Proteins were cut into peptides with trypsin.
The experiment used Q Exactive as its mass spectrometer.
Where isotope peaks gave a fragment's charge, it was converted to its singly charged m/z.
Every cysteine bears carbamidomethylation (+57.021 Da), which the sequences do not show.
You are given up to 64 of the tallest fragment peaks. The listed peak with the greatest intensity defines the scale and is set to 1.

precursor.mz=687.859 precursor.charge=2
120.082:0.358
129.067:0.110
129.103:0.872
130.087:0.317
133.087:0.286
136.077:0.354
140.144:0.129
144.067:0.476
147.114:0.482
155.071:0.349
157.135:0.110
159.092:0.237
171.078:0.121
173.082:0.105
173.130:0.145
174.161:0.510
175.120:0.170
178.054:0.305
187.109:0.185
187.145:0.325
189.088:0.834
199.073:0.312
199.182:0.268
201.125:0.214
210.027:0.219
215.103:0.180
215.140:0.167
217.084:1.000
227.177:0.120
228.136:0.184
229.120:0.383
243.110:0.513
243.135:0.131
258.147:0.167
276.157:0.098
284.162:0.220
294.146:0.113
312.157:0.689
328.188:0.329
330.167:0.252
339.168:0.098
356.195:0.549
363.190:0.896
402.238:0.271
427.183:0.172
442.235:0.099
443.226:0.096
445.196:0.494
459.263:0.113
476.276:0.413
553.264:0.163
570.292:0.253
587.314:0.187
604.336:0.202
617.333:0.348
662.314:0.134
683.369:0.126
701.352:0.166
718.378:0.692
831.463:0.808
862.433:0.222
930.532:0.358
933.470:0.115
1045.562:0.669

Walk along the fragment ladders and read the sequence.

The precursor has m/z 687.859 and charge 2+, which gives a neutral mass of 1373.703 Da.

y-ion ladder, read starting at the C-terminus, from H2O plus a proton (19.018):
y1 147.114: +128.096 = K
y2 276.157: +129.043 = E
y3 363.190: +87.033 = S
y4 476.276: +113.086 = L/I
y5 604.336: +128.060 = Q
y6 718.378: +114.042 = N
y7 831.463: +113.085 = L/I
y8 930.532: +99.069 = V
y9 1045.562: +115.030 = D
Interval from the last y ion to the full peptide (MH+): 329.15 = a stretch that the mass alone does not identify

The b series goes from the N-terminus, and its starting value is a proton (1.007):
b2 217.084: +216.077 = a gap (could be D + T, or E + S, in either order)
b3 330.167: +113.083 = L/I
b4 445.196: +115.029 = D

Putting the steps together: [216.077]LDVLNQLSEK. This is not a full sequence. I and L are not distinguished.

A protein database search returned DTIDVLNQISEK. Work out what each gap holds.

DT accounts for the 216.077 gap (calc. 216.075).
Its calculated mass is 1373.704 Da, and the precursor gives 1373.703.

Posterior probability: 99%
Fragment assignments: y1-18 at 129.103, y1-17 at 130.087, y1 at 147.114, int(IS-28) at 173.130, int(DV-28) at 187.109, int(TI-28) at 187.145, a2 at 189.088, b2-18 at 199.073, int(IS) at 201.125, int(DV) at 215.103, int(TI) at 215.140, b2 at 217.084, int(LN) at 228.136, int(ID) at 229.120, int(NQ) at 243.110, y2-18 at 258.147, y2 at 276.157, b3-18 at 312.157, int(IDV) at 328.188, b3 at 330.167, int(LNQ) at 356.195, y3 at 363.190, b4-18 at 427.183, int(DVLN) at 442.235, int(NQIS) at 443.226, b4 at 445.196, y4 at 476.276, y5 at 604.336, y6-17 at 701.352, y6 at 718.378, y7 at 831.463, y8 at 930.532, y9 at 1045.562